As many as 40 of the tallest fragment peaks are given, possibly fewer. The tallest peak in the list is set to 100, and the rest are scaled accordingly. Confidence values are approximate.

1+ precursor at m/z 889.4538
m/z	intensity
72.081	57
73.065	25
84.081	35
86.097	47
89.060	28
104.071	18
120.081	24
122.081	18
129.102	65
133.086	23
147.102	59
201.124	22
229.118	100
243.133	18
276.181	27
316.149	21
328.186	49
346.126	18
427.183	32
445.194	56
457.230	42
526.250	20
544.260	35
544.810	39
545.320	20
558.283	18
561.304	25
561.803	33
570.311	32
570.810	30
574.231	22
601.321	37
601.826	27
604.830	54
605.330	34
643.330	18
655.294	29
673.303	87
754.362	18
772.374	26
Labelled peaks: imm. V = 72.081, a2 = 201.124, b2 = 229.118, TDV internal = 316.149, b3 = 328.186, ETD internal = 346.126, VETD internal = 445.194, b4 = 457.230, y5-H2O = 544.260, b5 = 558.283, y6-H2O = 643.330, b6-H2O = 655.294, b6 = 673.303, b7-H2O = 754.362, b7 = 772.374
Suggested sequence: VEVETDVV (very likely, 95%)
Elemental formula: C38H64N8O16
Monoisotopic mass: 888.4440 Da
Precursor mass error: +2.8 ppm
Matched intensity: 43%
Cleavages seen: 6 of 7
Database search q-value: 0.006
Protein match: Exosome complex component RRP42 (EXOSC7, Q15024)
Neutral mass: 888.447 Da
Stretches of unproven order: V1-E2

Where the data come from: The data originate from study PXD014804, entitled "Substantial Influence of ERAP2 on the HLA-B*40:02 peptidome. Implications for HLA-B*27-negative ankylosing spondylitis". Sample species: Homo sapiens. Conditions of this sample: strain: HMy2.C1R transfected with HLA-B*40:02; material: B lymphoblastoid cells; extract: HLA class I-bound peptides (W6/32 immunoaffinity, acid elution). No protease step here; the peptides were measured undigested. Mass spectrometer: Q Exactive. Fragmentation method: HCD.